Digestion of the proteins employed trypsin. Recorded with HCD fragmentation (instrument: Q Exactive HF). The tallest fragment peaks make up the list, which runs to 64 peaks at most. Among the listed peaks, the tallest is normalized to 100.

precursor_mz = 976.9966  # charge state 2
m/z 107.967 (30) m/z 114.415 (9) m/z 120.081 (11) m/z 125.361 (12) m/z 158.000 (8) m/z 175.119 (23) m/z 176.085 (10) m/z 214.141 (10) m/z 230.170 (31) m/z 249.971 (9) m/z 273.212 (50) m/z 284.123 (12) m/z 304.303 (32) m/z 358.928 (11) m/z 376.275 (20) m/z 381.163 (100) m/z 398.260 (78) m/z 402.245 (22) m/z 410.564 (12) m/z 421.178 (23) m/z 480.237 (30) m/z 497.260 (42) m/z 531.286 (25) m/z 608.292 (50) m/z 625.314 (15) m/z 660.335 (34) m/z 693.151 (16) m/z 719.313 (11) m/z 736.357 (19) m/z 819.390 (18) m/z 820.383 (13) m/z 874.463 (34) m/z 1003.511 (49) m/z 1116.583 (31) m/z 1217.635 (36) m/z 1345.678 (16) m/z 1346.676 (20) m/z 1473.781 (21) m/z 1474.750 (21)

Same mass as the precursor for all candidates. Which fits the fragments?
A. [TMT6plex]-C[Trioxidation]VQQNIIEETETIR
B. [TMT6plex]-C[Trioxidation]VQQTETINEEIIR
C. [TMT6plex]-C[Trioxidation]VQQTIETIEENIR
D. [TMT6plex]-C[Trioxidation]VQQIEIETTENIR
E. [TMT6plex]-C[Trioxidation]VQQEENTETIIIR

Candidate C, [TMT6plex]-C[Trioxidation]VQQTIETIEENIR.

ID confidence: 90%
Peak assignments: y1 175.119, tag ion 230.170, b1 381.163, y3 402.245, b2 480.237, y4 531.286, b3 608.292, y5 660.335, b4-NH3 719.313, b4 736.357, b5-H2O 819.390, b5-NH3 820.383, y7 874.463, y8 1003.511, y9 1116.583, y10 1217.635, y11 1345.678, y11 isotope 1346.676, y12 1473.781